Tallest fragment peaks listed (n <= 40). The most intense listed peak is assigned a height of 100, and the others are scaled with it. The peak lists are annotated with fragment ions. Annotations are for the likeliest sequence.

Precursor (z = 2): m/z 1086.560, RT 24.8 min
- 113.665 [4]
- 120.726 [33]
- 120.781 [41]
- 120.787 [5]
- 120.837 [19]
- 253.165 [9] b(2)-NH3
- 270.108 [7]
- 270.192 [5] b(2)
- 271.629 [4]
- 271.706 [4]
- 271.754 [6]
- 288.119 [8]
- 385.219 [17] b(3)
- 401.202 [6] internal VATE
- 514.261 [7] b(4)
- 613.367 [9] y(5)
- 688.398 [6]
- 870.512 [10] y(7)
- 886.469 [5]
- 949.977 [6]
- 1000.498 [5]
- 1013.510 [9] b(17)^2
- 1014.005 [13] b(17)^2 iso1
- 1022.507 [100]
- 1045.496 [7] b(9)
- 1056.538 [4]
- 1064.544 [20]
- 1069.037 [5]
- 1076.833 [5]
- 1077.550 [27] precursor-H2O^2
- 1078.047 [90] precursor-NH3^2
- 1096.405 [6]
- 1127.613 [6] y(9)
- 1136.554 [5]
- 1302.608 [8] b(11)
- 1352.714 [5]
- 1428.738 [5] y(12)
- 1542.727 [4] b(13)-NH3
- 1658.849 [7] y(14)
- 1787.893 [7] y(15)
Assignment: IRDEMVATEQERTPLQQK (prob. 90%)
Matched intensity: 45% | Source protein: Sarcoplasmic/endoplasmic reticulum calcium ATPase 2 (ATP2A2, P16615) | Position in protein: 235-252 | Taxon: Homo sapiens | Residues whose order the peaks leave open: I1-R2, M5-V6, A7-E9, Q10-E11, R12-T13, P14-Q17

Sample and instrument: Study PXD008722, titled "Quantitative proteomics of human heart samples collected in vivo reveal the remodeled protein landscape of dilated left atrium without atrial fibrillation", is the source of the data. Source organism: Homo sapiens. Sample details: material: right atrium biopsy; clinical group: mitral valve regurgitation; fraction: 10. The digest was prepared with trypsin. The spectra come from Q Exactive, and fragmentation was by HCD.